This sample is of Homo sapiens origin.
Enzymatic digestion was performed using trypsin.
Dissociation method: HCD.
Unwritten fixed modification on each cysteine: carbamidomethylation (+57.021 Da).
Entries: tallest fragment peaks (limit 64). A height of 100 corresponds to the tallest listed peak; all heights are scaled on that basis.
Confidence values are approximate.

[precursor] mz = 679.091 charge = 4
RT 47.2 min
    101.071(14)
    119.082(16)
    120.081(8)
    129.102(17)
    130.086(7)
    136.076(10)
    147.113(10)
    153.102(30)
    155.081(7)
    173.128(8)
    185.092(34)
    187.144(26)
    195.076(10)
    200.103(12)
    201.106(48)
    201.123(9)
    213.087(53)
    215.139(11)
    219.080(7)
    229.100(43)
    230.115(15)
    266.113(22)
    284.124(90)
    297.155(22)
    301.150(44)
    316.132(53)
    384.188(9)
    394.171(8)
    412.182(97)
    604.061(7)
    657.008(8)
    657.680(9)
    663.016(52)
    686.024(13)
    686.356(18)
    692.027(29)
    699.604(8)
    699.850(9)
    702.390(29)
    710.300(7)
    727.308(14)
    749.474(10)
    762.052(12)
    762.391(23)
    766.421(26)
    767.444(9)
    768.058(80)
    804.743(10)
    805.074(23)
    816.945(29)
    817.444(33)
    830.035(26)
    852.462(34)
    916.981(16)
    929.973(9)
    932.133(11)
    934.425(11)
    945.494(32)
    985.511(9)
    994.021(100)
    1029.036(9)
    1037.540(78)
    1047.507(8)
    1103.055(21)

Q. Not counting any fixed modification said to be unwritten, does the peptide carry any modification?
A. Nope.

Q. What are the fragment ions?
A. 101.071 is imm(Q) | 129.102 is y1-H2O | 130.086 is y1-NH3 | 136.076 is imm(Y) | 147.113 is y1 | 155.081 is int PG | 185.092 is a2 | 187.144 is y3++ | 195.076 is b2-H2O | 200.103 is int AQ | 201.106 is int PM-CO | 213.087 is b2 | 219.080 is int MS | 229.100 is int PM | 230.115 is int TQ | 266.113 is b3-H2O | 284.124 is b3 | 297.155 is int PAQ | 301.150 is int ATQ | 316.132 is int PMS | 384.188 is a4 | 394.171 is b4-H2O | 412.182 is b4 | 663.016 is y19+++ | 692.027 is y20+++ | 702.390 is y13++ | 727.308 is b7 | 766.421 is y14++ | 768.058 is y22+++ | 816.945 is y15++ | 817.444 is y15++ M+1 | 852.462 is y16++ | 916.981 is y17++ | 945.494 is y18++ | 985.511 is y19-NH3++ | 994.021 is y19++ | 1037.540 is y20++ | 1103.055 is y21++

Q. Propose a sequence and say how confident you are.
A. DPAQPMSPGEATQSGARPADRYGLLK [99%]

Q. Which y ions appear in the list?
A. y1, y3, y13, y14, y15, y16, y17, y18, y19, y20, y21 and y22.

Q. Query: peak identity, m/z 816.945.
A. That peak, m/z 816.945, is y15++: the last 15 residues (TQSGARPADRYGLLK), charge 2+.